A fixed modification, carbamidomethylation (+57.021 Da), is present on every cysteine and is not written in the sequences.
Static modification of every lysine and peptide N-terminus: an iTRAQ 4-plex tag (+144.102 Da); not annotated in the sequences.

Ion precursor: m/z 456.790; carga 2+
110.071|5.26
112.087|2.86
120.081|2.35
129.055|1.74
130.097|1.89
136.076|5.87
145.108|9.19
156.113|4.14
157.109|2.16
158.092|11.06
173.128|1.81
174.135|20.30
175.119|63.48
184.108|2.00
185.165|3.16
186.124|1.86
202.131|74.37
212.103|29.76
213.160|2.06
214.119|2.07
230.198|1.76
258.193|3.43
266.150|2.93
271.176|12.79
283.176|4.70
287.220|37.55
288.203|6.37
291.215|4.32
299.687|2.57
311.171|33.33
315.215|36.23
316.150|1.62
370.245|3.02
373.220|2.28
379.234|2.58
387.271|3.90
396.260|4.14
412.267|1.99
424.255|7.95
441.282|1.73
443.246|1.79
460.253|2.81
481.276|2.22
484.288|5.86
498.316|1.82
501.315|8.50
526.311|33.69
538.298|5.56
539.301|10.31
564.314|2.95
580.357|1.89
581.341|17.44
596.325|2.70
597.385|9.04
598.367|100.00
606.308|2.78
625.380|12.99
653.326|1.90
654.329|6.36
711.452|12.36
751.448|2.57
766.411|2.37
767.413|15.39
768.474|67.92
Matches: {"GIPNVLR": "high, 99%"}
Mods: only the fixed ones | Chemical formula: C38[13C]3H73N12[15N]O10 | Theoretical neutral mass: 911.5674 Da | Cleavages seen: 6 of 6 | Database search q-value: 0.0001 | Species: Mus musculus | Measured neutral mass: 911.565 Da
Peak assignments: 175.119 y1+, 288.203 y2+, 387.271 y3+, 501.315 y4+, 598.367 y5+, 299.687 y5++, 711.452 y6+, 202.131 b1+, 315.215 b2+, 412.267 b3+, 526.311 b4+, 625.380 b5+, 157.109 y1-H2O+, 158.092 y1-NH3+, 271.176 y2-NH3+, 370.245 y3-NH3+, 484.288 y4-NH3+, 581.341 y5-NH3+, 174.135 a1+, 287.220 a2+, 498.316 a4+, 597.385 a5+, 184.108 int PN-CO, 185.165 int VL-CO, 186.124 int NV-CO, 212.103 int PN, 213.160 int VL, 214.119 int NV, 311.171 int PNV, 424.255 int IPNV, 112.087 Imm-R-NH3, 145.108 tag ion

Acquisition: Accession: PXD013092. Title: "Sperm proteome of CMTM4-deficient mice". Material from Mus musculus was analysed. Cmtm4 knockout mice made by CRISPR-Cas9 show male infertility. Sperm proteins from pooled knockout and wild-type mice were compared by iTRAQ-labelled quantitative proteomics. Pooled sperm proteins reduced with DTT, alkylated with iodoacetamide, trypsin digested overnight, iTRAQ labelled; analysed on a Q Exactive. The peptides result from digestion with trypsin. The mass spectrometer used for acquisition was Q Exactive.